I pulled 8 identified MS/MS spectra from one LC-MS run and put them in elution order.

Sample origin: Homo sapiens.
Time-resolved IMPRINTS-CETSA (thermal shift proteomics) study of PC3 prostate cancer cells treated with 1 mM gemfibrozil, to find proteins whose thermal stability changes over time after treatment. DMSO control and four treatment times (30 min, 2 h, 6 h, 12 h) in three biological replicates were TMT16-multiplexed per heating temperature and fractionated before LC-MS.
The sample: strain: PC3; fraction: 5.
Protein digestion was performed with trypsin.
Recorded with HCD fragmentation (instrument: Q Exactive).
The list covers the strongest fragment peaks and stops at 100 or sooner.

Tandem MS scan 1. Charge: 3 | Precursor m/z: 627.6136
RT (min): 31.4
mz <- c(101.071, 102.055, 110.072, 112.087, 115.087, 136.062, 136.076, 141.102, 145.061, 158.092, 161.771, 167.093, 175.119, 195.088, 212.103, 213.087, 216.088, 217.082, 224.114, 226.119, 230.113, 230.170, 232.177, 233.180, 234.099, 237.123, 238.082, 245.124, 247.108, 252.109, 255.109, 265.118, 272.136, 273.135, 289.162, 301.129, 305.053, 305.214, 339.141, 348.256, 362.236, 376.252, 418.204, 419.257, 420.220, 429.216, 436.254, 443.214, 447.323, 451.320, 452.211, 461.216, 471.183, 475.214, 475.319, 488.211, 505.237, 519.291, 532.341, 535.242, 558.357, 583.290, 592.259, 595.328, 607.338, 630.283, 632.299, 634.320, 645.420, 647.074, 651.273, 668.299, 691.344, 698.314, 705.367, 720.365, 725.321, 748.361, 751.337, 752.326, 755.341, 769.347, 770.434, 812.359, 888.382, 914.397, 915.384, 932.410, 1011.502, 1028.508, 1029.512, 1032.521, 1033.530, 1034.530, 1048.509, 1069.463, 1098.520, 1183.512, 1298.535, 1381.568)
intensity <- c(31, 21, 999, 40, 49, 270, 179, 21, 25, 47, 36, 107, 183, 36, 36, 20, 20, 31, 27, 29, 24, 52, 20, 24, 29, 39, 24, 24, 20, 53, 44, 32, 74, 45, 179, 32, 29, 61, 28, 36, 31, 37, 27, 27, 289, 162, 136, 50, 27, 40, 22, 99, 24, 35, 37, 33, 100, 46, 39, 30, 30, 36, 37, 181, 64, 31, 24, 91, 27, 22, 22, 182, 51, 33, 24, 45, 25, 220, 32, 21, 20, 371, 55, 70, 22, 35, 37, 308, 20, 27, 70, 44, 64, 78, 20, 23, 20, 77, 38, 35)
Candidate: [TMTpro]-MM[Oxidation]N[Deamidated]GGHYTYSENR
Estimated confidence: 98%
Also possible: none in contention
PTMs: a TMTpro tag on the N-terminus, oxidation on M2 and deamidation on N3; Share of listed intensity explained: 62%; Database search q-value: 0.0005; Taxon: Homo sapiens; Stretches of unproven order: none
Identified fragments: 175.119 [y1] | 289.162 [y2] | 418.204 [y3] | 505.237 [y4] | 668.299 [y5] | 769.347 [y6] | 932.410 [y7] | 1069.463 [y8] | 535.242 [y8 2+] | 1183.512 [y10] | 592.259 [y10 2+] | 1298.535 [y11] | 436.254 [b1] | 583.290 [b2] | 698.314 [b3] | 755.341 [b4] | 812.359 [b5] | 475.214 [b6 2+] | 158.092 [y1-NH3] | 272.136 [y2-NH3] | 488.211 [y4-NH3] | 651.273 [y5-NH3] | 751.337 [y6-H2O] | 752.326 [y6-NH3] | 914.397 [y7-H2O] | 915.384 [y7-NH3] | 1381.568 [y12-CH4SO] | 519.291 [b2-CH4SO] | 634.320 [b3-CH4SO] | 691.344 [b4-CH4SO] | 748.361 [b5-CH4SO] | 167.093 [internal GH-CO] | 195.088 [internal GH] | 217.082 [internal SE] | 237.123 [internal YT-CO] | 247.108 [internal YT-H2O] | 252.109 [internal GGH] | 265.118 [internal YT] | 273.135 [internal HY-CO] | 301.129 [internal HY] | 102.055 [Imm-E] | 110.072 [Imm-H] | 112.087 [Imm-R-NH3] | 136.076 [Imm-Y] | 305.214 [cleaved tag]

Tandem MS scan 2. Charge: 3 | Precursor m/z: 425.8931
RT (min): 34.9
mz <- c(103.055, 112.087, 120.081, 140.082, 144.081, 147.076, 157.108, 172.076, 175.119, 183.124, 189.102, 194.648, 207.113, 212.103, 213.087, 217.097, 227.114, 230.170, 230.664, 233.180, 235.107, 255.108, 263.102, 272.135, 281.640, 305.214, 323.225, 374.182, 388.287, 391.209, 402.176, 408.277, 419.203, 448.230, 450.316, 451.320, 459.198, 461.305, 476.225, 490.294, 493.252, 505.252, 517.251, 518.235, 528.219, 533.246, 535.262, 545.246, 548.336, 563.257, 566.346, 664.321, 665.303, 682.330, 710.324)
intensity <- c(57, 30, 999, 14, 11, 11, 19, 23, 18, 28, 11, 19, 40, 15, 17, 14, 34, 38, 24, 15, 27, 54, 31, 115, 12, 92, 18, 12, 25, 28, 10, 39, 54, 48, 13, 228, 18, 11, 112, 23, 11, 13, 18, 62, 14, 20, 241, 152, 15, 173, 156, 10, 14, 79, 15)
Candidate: RDFGSFDK[TMTpro]
Estimated confidence: 99%
Also possible: none in contention
PTMs: a TMTpro tag on K8; Share of listed intensity explained: 80%; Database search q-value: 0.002; Taxon: Homo sapiens; Stretches of unproven order: R1-D2
Identified fragments: 451.320 [y1] | 566.346 [y2] | 272.135 [b2] | 419.203 [b3] | 476.225 [b4] | 563.257 [b5] | 710.324 [b6] | 548.336 [y2-H2O] | 255.108 [b2-NH3] | 402.176 [b3-NH3] | 459.198 [b4-NH3] | 545.246 [b5-H2O] | 391.209 [a3] | 448.230 [a4] | 535.262 [a5] | 682.330 [a6] | 207.113 [internal SF-CO] | 217.097 [internal SF-H2O] | 235.107 [internal SF] | 263.102 [internal DF] | 112.087 [Imm-R-NH3] | 120.081 [Imm-F] | 305.214 [cleaved tag]

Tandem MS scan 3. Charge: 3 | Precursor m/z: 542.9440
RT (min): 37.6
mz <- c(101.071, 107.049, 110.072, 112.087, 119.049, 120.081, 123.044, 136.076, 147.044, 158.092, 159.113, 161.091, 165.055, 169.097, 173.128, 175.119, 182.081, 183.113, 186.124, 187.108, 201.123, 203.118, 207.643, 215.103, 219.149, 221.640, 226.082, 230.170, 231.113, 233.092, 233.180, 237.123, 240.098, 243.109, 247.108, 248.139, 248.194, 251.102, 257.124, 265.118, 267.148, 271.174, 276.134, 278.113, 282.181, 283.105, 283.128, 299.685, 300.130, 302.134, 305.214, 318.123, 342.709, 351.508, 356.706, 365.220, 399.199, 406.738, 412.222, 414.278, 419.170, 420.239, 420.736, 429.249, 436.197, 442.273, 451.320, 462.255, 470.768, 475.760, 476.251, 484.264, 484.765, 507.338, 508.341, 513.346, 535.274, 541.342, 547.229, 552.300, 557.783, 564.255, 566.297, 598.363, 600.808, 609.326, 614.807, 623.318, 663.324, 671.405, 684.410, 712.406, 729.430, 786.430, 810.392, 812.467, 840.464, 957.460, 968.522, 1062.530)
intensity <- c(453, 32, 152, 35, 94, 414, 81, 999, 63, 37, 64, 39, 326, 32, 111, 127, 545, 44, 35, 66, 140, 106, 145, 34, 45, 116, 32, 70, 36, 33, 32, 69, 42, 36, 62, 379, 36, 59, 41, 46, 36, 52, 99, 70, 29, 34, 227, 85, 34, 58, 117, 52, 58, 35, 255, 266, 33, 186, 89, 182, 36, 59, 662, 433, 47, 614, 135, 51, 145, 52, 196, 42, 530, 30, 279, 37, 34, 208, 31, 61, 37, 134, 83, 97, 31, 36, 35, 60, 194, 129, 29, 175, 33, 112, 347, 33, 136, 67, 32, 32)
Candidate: [TMTpro]-HVGNQQYNVTY
Estimated confidence: 99%
Also possible: none in contention
PTMs: a TMTpro tag on the N-terminus; Share of listed intensity explained: 53%; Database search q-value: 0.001; Taxon: Homo sapiens; Stretches of unproven order: none
Identified fragments: 182.081 [y1] | 283.128 [y2] | 442.273 [b1] | 221.640 [b1 2+] | 541.342 [b2] | 271.174 [b2 2+] | 598.363 [b3] | 299.685 [b3 2+] | 712.406 [b4] | 356.706 [b4 2+] | 840.464 [b5] | 420.736 [b5 2+] | 968.522 [b6] | 484.765 [b6 2+] | 566.297 [b7 2+] | 623.318 [b8 2+] | 265.118 [y2-H2O] | 412.222 [b5-NH3 2+] | 475.760 [b6-H2O 2+] | 476.251 [b6-NH3 2+] | 557.783 [b7-NH3 2+] | 614.807 [b8-NH3 2+] | 414.278 [a1] | 513.346 [a2] | 684.410 [a4] | 812.467 [a5] | 173.128 [internal VT-CO] | 183.113 [internal VT-H2O] | 201.123 [internal VT] | 243.109 [internal NQ] | 257.124 [internal QQ] | 278.113 [internal YN] | 300.130 [internal GNQ] | 399.199 [internal VGNQ] | 101.071 [Imm-Q] | 110.072 [Imm-H] | 136.076 [Imm-Y] | 305.214 [cleaved tag]

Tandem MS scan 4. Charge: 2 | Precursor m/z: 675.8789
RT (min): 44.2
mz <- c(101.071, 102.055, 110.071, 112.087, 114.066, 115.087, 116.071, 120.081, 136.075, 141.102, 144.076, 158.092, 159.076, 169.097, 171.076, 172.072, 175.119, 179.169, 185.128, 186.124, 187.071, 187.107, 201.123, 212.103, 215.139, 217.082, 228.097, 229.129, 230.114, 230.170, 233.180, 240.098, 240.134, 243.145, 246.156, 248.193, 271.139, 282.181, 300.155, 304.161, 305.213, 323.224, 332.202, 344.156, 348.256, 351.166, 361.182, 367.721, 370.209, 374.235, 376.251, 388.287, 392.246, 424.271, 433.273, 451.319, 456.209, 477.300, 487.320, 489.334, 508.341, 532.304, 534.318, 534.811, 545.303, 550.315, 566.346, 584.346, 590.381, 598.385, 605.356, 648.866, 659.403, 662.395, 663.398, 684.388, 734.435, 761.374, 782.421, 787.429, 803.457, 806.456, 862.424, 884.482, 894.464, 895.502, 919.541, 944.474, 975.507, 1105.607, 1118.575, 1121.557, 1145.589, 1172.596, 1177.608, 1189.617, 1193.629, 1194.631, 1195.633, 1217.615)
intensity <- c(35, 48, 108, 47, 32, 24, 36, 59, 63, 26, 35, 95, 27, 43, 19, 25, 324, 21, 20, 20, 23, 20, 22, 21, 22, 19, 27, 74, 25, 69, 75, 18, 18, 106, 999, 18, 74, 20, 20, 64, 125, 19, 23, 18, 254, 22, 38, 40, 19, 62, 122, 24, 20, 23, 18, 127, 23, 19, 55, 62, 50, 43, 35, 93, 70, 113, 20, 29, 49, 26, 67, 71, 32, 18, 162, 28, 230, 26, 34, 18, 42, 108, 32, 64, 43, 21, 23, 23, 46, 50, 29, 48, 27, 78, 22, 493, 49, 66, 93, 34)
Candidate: [TMTpro]-ALTSELAN[Deamidated]AR
Estimated confidence: 99%
Also possible: none in contention
PTMs: a TMTpro tag on the N-terminus and deamidation on N8; Share of listed intensity explained: 41%; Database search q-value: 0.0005; Taxon: Homo sapiens; Stretches of unproven order: S4-E5
Identified fragments: 175.119 [y1] | 246.156 [y2] | 361.182 [y3] | 545.303 [y5] | 761.374 [y7] | 862.424 [y8] | 975.507 [y9] | 376.251 [b1] | 489.334 [b2] | 590.381 [b3] | 806.456 [b5] | 919.541 [b6] | 1105.607 [b8] | 158.092 [y1-NH3] | 229.129 [y2-NH3] | 344.156 [y3-NH3] | 659.403 [b4-H2O] | 348.256 [a1] | 300.155 [internal LAN[Deamidated]] | 102.055 [Imm-E] | 112.087 [Imm-R-NH3] | 305.213 [cleaved tag]

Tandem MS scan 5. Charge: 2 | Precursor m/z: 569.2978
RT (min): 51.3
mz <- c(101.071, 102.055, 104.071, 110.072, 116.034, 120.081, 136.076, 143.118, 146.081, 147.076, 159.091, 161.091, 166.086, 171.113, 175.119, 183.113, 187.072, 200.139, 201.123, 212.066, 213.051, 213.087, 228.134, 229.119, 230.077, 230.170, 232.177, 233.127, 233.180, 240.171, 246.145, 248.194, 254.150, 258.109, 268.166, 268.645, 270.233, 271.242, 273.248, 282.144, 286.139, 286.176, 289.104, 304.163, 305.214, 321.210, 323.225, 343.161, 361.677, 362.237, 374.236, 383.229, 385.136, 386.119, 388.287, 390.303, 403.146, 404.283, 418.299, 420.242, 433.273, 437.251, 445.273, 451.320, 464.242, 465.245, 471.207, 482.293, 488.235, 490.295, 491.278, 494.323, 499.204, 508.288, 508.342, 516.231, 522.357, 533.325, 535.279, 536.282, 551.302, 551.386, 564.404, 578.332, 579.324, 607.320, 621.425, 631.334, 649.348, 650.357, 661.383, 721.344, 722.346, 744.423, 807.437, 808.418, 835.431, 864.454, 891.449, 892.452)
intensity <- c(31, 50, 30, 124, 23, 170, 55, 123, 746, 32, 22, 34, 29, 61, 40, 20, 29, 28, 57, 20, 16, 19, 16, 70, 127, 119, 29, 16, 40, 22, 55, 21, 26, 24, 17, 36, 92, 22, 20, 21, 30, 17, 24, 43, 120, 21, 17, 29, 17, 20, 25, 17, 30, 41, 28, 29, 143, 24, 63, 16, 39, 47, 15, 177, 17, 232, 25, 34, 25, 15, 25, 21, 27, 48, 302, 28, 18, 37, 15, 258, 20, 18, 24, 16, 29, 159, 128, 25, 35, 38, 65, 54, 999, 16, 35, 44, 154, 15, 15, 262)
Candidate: [TMTpro]-C[Carbamidomethyl]AADLGLN
Estimated confidence: 98%
Also possible: none in contention
PTMs: a TMTpro tag on the N-terminus and carbamidomethylation on C1; Share of listed intensity explained: 38%; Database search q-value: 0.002; Taxon: Homo sapiens; Stretches of unproven order: L7-N8
Identified fragments: 246.145 [y2] | 465.245 [b1] | 536.282 [b2] | 607.320 [b3] | 722.346 [b4] | 835.431 [b5] | 892.452 [b6] | 116.034 [y1-NH3] | 228.134 [y2-H2O] | 229.119 [y2-NH3] | 286.139 [y3-NH3] | 437.251 [a1] | 508.288 [a2] | 579.324 [a3] | 807.437 [a5] | 864.454 [a6] | 258.109 [internal AAD] | 305.214 [cleaved tag]

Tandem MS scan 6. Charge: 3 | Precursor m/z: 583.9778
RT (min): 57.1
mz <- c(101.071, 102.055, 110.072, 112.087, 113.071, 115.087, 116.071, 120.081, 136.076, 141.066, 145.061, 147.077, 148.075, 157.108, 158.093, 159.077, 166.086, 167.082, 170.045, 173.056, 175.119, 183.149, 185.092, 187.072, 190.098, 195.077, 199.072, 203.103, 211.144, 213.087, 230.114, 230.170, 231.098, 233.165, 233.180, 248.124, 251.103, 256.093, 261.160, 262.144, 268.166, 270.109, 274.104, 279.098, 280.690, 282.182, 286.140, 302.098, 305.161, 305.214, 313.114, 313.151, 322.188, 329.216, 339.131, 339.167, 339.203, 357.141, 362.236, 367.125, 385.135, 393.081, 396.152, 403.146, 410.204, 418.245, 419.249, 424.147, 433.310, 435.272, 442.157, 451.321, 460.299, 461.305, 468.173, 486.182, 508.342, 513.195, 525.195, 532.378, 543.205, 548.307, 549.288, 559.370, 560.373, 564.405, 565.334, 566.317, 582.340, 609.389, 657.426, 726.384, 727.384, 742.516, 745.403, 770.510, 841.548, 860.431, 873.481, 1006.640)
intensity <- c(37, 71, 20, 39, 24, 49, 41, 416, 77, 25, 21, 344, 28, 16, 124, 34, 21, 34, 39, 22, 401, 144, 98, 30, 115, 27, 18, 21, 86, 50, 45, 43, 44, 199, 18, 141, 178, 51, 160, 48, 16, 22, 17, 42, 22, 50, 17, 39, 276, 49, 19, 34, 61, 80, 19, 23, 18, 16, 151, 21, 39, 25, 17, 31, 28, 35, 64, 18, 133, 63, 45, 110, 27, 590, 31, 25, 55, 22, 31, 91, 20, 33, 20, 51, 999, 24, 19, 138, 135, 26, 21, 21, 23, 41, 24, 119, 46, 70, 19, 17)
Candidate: [TMTpro]-GVVPLAGTDGETTTQ
Estimated confidence: 99%
Also possible: none in contention
PTMs: a TMTpro tag on the N-terminus; Share of listed intensity explained: 40%; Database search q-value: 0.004; Taxon: Homo sapiens; Stretches of unproven order: G7-T13
Identified fragments: 147.077 [y1] | 248.124 [y2] | 362.236 [b1] | 461.305 [b2] | 560.373 [b3] | 657.426 [b4] | 770.510 [b5] | 841.548 [b6] | 230.114 [y2-H2O] | 231.098 [y2-NH3] | 433.310 [a2] | 532.378 [a3] | 742.516 [a5] | 256.093 [internal GTD-H2O] | 274.104 [internal GTD] | 282.182 [internal PLA] | 302.098 [internal DGE] | 339.203 [internal PLAG] | 403.146 [internal TDGE] | 101.071 [Imm-Q] | 102.055 [Imm-E] | 305.214 [cleaved tag]

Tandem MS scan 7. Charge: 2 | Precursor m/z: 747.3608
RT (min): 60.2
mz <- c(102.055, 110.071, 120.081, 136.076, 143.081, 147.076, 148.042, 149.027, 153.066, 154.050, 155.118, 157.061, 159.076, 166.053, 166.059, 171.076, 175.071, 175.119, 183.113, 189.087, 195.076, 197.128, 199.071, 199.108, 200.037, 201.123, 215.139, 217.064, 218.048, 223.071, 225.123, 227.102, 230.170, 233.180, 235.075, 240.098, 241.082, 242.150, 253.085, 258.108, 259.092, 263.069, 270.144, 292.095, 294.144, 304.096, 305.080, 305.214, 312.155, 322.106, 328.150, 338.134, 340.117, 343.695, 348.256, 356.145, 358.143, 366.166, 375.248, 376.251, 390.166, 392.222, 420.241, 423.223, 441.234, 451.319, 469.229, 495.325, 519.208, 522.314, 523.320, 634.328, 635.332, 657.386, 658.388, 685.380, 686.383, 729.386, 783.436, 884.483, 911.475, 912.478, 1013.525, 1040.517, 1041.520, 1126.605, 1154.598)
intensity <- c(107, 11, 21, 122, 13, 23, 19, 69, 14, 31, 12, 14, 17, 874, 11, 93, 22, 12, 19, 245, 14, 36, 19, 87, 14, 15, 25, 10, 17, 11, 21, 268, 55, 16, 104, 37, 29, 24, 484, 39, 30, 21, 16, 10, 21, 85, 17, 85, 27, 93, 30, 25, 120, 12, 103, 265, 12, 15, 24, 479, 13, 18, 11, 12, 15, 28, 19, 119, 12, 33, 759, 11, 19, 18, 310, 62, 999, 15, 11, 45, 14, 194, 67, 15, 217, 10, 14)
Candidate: [TMTpro]-AFYPEEISSM[Oxidation]
Estimated confidence: 99%
Also possible: none in contention
PTMs: a TMTpro tag on the N-terminus and oxidation on M10; Share of listed intensity explained: 85%; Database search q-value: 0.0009; Stretches of unproven order: none
Identified fragments: 166.053 [y1] | 253.085 [y2] | 340.117 [y3] | 376.251 [b1] | 523.320 [b2] | 686.383 [b3] | 783.436 [b4] | 912.478 [b5] | 1041.520 [b6] | 1154.598 [b7] | 148.042 [y1-H2O] | 189.087 [y2-CH4SO] | 235.075 [y2-H2O] | 322.106 [y3-H2O] | 348.256 [a1] | 495.325 [a2] | 658.388 [a3] | 884.483 [a5] | 1013.525 [a6] | 1126.605 [a7] | 147.076 [internal SS-CO] | 157.061 [internal SS-H2O] | 175.071 [internal SS] | 183.113 [internal IS-H2O] | 199.108 [internal PE-CO] | 201.123 [internal IS] | 227.102 [internal PE] | 241.082 [internal EE-H2O] | 259.092 [internal EE] | 338.134 [internal PEE-H2O] | 356.145 [internal PEE] | 390.166 [internal YPE] | 469.229 [internal PEEI] | 519.208 [internal YPEE] | 102.055 [Imm-E] | 120.081 [Imm-F] | 136.076 [Imm-Y] | 305.214 [cleaved tag]

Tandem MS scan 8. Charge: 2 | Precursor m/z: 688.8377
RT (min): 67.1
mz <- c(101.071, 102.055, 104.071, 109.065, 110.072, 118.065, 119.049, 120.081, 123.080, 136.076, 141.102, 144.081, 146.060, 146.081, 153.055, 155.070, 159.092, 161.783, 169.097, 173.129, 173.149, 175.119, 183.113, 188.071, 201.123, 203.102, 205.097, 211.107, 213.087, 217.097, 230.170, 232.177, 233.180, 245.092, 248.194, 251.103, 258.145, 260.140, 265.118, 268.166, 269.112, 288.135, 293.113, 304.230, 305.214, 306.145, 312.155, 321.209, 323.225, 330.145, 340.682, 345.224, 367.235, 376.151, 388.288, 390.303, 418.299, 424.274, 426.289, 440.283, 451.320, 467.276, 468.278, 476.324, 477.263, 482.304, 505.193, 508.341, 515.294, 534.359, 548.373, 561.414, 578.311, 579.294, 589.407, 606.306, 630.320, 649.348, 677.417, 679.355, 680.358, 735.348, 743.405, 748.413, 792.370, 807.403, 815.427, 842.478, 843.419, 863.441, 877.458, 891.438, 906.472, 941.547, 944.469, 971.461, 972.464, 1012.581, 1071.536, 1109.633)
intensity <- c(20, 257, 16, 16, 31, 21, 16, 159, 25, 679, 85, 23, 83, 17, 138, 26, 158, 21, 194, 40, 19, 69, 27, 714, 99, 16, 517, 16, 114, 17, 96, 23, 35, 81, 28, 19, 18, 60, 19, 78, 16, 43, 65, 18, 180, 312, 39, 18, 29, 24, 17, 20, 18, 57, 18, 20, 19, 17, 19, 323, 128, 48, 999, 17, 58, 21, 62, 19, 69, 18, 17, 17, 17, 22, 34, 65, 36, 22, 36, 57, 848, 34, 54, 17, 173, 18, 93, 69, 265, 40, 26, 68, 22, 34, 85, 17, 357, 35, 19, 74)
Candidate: [TMTpro]-YPDYEVTW
Estimated confidence: 98%
Also possible: none in contention
PTMs: a TMTpro tag on the N-terminus; Share of listed intensity explained: 59%; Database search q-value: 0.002; Taxon: Homo sapiens; Stretches of unproven order: P2-D3
Identified fragments: 205.097 [y1] | 306.145 [y2] | 468.278 [b1] | 680.358 [b3] | 843.419 [b4] | 972.464 [b5] | 1071.536 [b6] | 288.135 [y2-H2O] | 440.283 [a1] | 815.427 [a4] | 944.469 [a5] | 173.129 [internal VT-CO] | 183.113 [internal VT-H2O] | 201.123 [internal VT] | 213.087 [internal PD] | 265.118 [internal YE-CO] | 293.113 [internal YE] | 376.151 [internal PDY] | 505.193 [internal PDYE] | 102.055 [Imm-E] | 136.076 [Imm-Y] | 159.092 [Imm-W] | 305.214 [cleaved tag]